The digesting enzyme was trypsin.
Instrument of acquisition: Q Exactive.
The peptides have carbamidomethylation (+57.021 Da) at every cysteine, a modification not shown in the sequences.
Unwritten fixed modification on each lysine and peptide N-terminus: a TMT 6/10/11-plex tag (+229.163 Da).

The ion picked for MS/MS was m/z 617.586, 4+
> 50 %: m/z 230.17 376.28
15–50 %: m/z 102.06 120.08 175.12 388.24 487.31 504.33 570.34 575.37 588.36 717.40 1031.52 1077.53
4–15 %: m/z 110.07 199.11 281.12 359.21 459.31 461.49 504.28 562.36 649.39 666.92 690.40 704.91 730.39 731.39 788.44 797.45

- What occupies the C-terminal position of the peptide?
  K = lysine.

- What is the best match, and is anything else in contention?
  * GTVTEASGFKPEDDAQK (secure)

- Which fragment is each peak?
  102.06 imm(E) | 120.08 imm(F) | 230.17 whole tag | 376.28 y1 | 388.24 b2 | 459.31 a3 | 487.31 b3 | 504.33 y2 | 562.36 internal-GFK | 570.34 b4-H2O | 575.37 y3 | 588.36 b4 | 649.39 internal-SGFK | 690.40 y4 | 717.40 b5 | 788.44 b6 | 1031.52 y7

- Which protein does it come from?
  Annexin A4 isoform X1 (anxa4, A0AC58GJ28), residues 8 to 24.